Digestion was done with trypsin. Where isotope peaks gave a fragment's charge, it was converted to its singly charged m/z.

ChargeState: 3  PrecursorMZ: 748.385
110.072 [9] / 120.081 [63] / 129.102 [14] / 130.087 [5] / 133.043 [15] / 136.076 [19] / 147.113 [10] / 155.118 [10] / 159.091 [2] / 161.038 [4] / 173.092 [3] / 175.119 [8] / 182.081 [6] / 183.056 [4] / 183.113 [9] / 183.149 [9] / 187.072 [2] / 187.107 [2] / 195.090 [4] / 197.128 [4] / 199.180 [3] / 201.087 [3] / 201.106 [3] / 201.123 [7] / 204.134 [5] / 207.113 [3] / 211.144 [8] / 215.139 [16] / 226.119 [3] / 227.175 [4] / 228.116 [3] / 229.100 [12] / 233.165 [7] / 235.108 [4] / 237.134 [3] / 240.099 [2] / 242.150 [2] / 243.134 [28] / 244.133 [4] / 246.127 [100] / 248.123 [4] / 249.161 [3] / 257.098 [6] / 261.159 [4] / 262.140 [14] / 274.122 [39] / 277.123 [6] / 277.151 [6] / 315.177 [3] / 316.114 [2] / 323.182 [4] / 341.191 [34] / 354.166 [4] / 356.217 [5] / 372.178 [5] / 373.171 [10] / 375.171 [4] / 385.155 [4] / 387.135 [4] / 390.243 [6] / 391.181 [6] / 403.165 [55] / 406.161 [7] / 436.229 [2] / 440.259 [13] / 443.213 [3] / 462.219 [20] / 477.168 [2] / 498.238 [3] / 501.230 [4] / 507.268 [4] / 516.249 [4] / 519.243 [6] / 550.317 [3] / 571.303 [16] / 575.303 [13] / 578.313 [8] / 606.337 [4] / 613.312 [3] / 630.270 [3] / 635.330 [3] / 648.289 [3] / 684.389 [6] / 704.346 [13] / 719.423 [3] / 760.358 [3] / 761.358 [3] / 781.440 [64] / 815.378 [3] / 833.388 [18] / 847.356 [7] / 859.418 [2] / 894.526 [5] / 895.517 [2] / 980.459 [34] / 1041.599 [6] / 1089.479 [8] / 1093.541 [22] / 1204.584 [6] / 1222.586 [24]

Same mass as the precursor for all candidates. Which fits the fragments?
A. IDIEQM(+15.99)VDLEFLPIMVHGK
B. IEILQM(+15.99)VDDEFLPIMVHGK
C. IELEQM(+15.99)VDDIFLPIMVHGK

Answer: C
Ion matches (b and y): 9 for A, 11 for B and 15 for C.

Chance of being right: 99%
Assignments: 147.113 is y1 | 204.134 is y2 | 341.191 is y3 | 440.259 is y4 | 571.303 is y5 | 684.389 is y6 | 781.440 is y7 | 894.526 is y8 | 1041.599 is y9 | 243.134 is b2 | 356.217 is b3 | 613.312 is b5 | 760.358 is b6 | 859.418 is b7 | 1089.479 is b9 | 129.102 is y1-H2O | 130.087 is y1-NH3 | 187.107 is y2-NH3 | 323.182 is y3-H2O | 215.139 is a2 | 354.166 is int(ELE-H2O) | 372.178 is int(ELE) | 375.171 is int(QM(+15.99)V) | 443.213 is int(VDDI) | 477.168 is int(M(+15.99)VDD) | 578.313 is int(PIMVH) | 635.330 is int(PIMVHG) | 110.072 is imm H | 120.081 is imm F